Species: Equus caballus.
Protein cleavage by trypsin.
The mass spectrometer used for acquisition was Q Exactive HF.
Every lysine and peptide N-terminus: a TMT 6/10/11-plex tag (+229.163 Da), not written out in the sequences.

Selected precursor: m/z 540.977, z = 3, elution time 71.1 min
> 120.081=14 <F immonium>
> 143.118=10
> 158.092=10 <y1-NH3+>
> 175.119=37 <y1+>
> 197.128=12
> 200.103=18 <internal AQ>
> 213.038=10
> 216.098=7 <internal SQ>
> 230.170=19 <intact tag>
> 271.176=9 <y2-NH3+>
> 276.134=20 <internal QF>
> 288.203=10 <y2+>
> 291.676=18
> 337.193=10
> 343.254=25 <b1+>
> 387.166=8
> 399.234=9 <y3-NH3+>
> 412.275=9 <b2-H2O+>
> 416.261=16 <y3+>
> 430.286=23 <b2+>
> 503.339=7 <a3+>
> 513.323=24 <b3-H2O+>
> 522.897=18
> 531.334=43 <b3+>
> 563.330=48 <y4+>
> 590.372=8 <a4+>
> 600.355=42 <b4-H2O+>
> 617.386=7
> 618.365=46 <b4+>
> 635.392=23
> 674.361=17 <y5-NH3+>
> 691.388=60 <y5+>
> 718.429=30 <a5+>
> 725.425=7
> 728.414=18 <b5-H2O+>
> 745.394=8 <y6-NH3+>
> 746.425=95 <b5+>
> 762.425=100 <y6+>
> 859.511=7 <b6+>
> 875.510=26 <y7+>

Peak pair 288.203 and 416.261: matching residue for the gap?
That is a gap of 128.058, so it matches glutamine (Q) (residue mass 128.059).

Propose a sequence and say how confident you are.
LSTSQIAQFQIR
P(correct): 0.99

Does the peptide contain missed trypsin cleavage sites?
None present.

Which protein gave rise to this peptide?
Carnitine O-palmitoyltransferase 1, muscle isoform (CPT1B, F6S972), residues 805 to 816.